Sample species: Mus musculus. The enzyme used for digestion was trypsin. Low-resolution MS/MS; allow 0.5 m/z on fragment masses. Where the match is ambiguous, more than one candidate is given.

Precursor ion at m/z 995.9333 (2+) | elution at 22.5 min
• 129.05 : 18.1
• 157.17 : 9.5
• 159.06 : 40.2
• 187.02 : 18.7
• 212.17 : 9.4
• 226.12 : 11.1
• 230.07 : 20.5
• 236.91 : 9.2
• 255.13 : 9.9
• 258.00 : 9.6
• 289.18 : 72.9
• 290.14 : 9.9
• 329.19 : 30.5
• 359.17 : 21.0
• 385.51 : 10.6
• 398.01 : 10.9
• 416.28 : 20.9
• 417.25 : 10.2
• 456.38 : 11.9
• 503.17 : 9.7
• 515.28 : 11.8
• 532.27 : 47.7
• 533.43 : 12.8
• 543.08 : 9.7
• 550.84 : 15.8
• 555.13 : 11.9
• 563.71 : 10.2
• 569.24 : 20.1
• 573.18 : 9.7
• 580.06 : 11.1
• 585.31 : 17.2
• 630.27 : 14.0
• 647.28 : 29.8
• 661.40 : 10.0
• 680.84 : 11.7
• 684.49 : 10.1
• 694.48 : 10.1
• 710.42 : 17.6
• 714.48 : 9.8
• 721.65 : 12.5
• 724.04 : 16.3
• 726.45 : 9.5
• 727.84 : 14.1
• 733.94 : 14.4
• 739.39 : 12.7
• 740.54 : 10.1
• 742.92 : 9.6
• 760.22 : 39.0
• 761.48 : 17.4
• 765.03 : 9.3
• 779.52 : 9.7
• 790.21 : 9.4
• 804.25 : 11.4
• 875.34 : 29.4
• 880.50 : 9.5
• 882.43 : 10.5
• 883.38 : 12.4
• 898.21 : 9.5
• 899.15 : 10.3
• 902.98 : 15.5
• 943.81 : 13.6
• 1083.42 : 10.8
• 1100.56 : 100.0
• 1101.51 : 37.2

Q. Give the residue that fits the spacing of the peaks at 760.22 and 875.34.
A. It works out to 115.12, which fits aspartate (D) (residue mass 115.03).

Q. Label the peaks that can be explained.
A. 1100.56 [y9], 289.18 [y2], 532.27 [y4], 159.06 [a2], 760.22 [y6], 1101.51 [y9 isotope], 647.28 [y5], 875.34 [y7], 416.28 [b4], 187.02 [b2], 585.31 [b6-NH3], 724.04 [y13^2+], 550.84 [y9^2+], 902.98 [y16^2+], 630.27 [y5-NH3], 533.43 [y4 isotope], 515.28 [y4-NH3], 157.17 [y1-H2O]

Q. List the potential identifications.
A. SVNDEGSSDPKDIDQDNR (0.99)

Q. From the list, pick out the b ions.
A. b2 and b4.